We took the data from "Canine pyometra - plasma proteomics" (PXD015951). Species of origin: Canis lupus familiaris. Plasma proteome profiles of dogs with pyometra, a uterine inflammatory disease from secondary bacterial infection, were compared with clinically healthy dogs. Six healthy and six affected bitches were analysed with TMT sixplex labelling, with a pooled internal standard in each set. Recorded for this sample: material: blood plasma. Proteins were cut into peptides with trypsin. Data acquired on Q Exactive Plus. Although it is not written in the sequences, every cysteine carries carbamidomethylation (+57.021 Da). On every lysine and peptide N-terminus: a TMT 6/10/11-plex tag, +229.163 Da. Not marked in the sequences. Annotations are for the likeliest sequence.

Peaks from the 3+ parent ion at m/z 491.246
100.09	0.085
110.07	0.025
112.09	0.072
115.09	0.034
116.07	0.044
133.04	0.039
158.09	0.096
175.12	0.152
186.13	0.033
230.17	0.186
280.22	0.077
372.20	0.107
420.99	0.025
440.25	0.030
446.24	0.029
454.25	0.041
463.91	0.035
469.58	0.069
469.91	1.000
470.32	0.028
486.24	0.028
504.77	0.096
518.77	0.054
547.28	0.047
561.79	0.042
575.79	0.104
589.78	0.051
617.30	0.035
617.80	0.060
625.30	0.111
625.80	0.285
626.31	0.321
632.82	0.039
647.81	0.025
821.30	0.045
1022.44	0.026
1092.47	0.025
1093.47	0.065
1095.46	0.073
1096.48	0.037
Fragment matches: 175.12 y1 | 454.25 b3^2 | 518.77 b4^2 | 547.28 b5^2 | 575.79 b6^2 | 158.09 y1-17 | 372.20 y4-64 | 821.30 y7-64 | 469.91 prec-64^3 | 112.09 imm R-17 | 133.04 imm C(cam) | 230.17 cleaved tag
Peptide: KCCEGGM[Oxidation]R [90%]
Modifications: oxidation on M7; Formula: C52[13C]8H104N16[15N]2O18S3; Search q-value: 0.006; Source protein: Complement C3 (C3, A0A8C0NYP3); Protein positions: 740-747; Taxon: Canis lupus; Neutral mass: 1470.716 Da